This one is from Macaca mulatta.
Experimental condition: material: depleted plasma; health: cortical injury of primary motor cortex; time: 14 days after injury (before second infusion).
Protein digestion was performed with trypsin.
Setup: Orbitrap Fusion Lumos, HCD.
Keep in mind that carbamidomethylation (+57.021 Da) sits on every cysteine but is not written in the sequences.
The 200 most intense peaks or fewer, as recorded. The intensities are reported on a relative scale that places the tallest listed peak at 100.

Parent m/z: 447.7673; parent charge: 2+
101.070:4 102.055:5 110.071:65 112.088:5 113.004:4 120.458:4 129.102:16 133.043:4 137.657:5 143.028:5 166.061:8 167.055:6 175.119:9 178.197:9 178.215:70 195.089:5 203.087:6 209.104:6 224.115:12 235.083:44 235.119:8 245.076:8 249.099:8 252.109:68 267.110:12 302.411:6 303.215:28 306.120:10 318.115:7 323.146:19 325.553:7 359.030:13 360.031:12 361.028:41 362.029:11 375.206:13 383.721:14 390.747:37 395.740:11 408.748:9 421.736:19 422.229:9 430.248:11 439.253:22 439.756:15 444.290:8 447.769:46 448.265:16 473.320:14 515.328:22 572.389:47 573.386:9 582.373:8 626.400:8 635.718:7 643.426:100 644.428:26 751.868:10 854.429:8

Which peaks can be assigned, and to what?
y2 at 303.215 | y4 at 473.320 | y5 at 572.389 | y6 at 643.426 | y7²⁺ at 390.747 | b2 at 252.109 | b3 at 323.146 | y1-H2O at 129.102 | y6-NH3 at 626.400 | b2-NH3 at 235.083 | b3-NH3 at 306.120 | a2 at 224.115 | p-NH3²⁺ at 439.253 | p²⁺ at 447.769 | HA internal at 209.104 | Imm-H at 110.071 | Imm-R-NH3 at 112.088 | p-NH3²⁺ 13C at 439.756 | y6 13C at 644.428

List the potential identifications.
* NHAVVARK [99%]

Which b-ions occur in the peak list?
b2 and b3.